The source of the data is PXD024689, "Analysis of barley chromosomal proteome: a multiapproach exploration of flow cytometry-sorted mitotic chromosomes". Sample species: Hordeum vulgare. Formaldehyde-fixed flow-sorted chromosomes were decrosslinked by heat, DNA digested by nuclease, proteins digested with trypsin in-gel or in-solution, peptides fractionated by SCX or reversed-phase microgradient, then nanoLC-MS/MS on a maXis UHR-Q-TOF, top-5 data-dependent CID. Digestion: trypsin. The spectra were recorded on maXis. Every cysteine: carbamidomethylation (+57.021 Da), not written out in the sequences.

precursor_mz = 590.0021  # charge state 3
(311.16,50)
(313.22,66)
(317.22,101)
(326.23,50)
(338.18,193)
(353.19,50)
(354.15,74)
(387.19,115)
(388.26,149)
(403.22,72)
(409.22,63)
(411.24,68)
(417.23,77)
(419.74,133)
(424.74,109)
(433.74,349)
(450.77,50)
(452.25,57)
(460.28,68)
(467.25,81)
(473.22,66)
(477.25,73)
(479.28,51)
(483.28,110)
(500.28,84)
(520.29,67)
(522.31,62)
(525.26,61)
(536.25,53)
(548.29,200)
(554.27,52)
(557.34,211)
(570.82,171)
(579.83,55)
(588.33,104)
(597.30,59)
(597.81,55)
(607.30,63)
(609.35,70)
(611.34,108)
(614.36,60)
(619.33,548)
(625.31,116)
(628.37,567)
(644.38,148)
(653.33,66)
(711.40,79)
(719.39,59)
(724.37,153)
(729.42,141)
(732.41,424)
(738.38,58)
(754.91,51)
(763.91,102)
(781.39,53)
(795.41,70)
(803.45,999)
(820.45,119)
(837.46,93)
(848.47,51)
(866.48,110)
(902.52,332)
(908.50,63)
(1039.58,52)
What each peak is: b3 (313.22); y3 (317.22); internal THV (338.18); internal ASLD (387.19); y4 (388.26); internal THVA (409.22); b8-H2O^2+ (424.74); b8^2+ (433.74); b9^2+ (483.28); y10^2+ (520.29); y5 (548.29); y11^2+ (570.82); b6-NH3 (611.34); y6 (619.33); b6 (628.37); b7-H2O (711.40); b7 (729.42); y7 (732.41); y15^2+ (763.91); y8 (803.45); y16^2+ (820.45); b8-H2O (848.47); b8 (866.48); y9 (902.52); y10 (1039.58)
Top hit: KIASLDTHVALACAGLK (very high, 99%)
Molecular formula: C77H134N22O23S; Calculated monoisotopic mass: 1766.9713 Da; Precursor mass error: +7.4 ppm; Explained intensity: 64%; Bonds covered: 12 of 16; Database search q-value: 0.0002; Measured neutral mass: 1766.984 Da; Stretches of unproven order: S4-D6, G15-K17